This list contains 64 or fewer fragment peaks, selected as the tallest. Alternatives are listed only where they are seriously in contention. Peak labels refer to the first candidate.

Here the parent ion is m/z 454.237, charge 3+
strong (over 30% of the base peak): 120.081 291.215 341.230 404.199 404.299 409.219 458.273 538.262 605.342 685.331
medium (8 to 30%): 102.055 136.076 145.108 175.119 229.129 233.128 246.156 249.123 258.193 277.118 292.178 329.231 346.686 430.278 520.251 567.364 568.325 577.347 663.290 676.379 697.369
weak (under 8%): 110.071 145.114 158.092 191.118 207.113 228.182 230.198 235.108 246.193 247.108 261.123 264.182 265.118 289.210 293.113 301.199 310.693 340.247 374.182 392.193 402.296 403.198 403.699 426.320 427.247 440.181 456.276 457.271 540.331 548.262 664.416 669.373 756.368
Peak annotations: 175.119 [y1 +R]; 246.156 [y2 +A]; 409.219 [y3 +Y]; 538.262 [y4 +E]; 685.331 [y5 +F]; 756.368 [y6 +A]; 258.193 [b1 +(itraq4)-I]; 329.231 [b2 +A]; 458.273 [b3 +E]; 605.342 [b4 +F]; 676.379 [b5 +A]; 158.092 [y1-17]; 229.129 [y2-17]; 392.193 [y3-17]; 520.251 [y4-18]; 261.123 [y4-17^2]; 230.198 [a1]; 430.278 [a3]; 577.347 [a4]; 207.113 [internal YA-28]; 235.108 [internal YA]; 249.123 [internal EF-28]; 265.118 [internal EY-28]; 277.118 [internal EF]; 293.113 [internal EY]; 440.181 [internal FEY]; 102.055 [imm E]; 120.081 [imm F]; 136.076 [imm Y]; 145.108 [whole tag]
Possible peptides:
#1 (itraq4)-IAEFAFEYAR (prob. 99%)
Modified residues: an iTRAQ 4-plex tag on the N-terminus
Formula: C62[13C]3H93N14[15N]O17
Calculated mass: 1359.6945 Da
Cleavages seen: 9 of 9
Stretches of unproven order: none

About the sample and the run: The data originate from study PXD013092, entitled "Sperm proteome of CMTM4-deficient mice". Material from Mus musculus was analysed. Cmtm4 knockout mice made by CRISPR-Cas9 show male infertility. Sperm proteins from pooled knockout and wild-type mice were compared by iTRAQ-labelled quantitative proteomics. Experimental condition: material: sperm; itraq mix: Cmtm4 knockout and wild type. The protease used was trypsin. MS/MS acquired on Q Exactive.